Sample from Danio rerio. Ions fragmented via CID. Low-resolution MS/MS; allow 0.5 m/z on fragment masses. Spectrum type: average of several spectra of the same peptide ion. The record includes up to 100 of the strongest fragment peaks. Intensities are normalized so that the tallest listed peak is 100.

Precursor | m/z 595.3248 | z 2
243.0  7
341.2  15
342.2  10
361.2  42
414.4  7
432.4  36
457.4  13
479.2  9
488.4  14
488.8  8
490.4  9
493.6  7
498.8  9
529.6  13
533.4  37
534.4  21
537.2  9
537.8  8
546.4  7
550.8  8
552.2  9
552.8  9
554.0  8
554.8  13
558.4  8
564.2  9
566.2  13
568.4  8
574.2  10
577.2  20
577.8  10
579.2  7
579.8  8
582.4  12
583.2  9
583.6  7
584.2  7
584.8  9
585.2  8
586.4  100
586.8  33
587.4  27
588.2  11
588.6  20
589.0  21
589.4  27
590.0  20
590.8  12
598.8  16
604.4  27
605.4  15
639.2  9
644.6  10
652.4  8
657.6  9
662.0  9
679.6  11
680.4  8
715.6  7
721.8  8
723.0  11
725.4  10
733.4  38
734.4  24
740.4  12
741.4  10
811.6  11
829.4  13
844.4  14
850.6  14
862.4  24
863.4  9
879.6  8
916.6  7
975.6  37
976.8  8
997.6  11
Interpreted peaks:
ion	m/z
y3	361.2
y4	432.4
y5	533.4
y6	604.4
y7	733.4
y8	862.4
y9	975.6
y9²⁺	488.4
b4	457.4
b6	657.6
b8	829.4
b9	916.6
y4-H2O	414.4
y7-H2O	715.6
b5-H2O	568.4
b7-H2O	740.4
b8-H2O	811.6
b10-H2O	997.6
a5	558.4
precursor-H2O²⁺	586.8
y7 isotope	734.4
y8 isotope	863.4
Ranking:
1. LTLEEATASVR [confident, 99%]
Modified residues: none; Formula: C50H88N14O19; Calculated mass: 1188.6350 Da; Share of listed intensity explained: 38%